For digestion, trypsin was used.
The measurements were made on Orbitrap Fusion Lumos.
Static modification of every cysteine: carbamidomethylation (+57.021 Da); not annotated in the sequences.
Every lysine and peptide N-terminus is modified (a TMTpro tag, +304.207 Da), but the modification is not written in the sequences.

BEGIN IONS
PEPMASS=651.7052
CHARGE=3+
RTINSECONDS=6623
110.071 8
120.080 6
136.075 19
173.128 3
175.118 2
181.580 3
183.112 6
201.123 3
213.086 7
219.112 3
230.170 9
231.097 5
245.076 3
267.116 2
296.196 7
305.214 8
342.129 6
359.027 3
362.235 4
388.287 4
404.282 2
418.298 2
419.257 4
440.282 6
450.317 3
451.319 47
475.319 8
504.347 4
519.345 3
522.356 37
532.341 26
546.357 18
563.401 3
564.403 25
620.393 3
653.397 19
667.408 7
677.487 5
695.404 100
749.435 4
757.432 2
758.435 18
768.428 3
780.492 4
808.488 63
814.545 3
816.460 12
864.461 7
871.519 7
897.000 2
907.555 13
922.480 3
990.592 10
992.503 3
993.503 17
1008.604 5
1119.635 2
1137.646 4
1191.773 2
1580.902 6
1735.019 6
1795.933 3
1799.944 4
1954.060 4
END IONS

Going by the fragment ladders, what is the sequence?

The precursor at m/z 651.7052, charge 3+, has a neutral mass of 1952.094 Da.

y series read C-terminus first; origin at water plus a proton (19.018):
y1 451.319: +432.301 = K(+304.21)
y2 522.356: +71.037 = A
y3 653.397: +131.041 = M
y4 816.460: +163.063 = Y
From the last y ion to the whole peptide (MH+): 1136.64 = unidentified residues

b series, read from the N-terminus, starting from a proton (1.007):
b1 362.235: +361.228 = G with the terminal +304.21
b2 419.257: +57.022 = G
b3 532.341: +113.084 = L/I
b4 695.404: +163.063 = Y
b5 808.488: +113.084 = L/I
b6 907.555: +99.067 = V
b7 1008.604: +101.049 = T
b8 1137.646: +129.042 = E

The sequence assigned to this spectrum is GGLYIVTEYMAK, and its computed mass is 1952.094 Da. Note that the steps do not separate L from I.

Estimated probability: 99%
Marked peaks: 136.075 imm. Y | 173.128 VT-CO internal | 183.112 VT-H2O internal | 201.123 VT internal | 213.086 TE-H2O internal | 231.097 TE internal | 305.214 tag ion | 362.235 b1 | 419.257 b2 | 451.319 y1 | 504.347 a3 | 522.356 y2 | 532.341 b3 | 653.397 y3 | 667.408 a4 | 695.404 b4 | 780.492 a5 | 808.488 b5 | 816.460 y4 | 907.555 b6 | 990.592 b7-H2O | 1008.604 b7 | 1119.635 b8-H2O | 1137.646 b8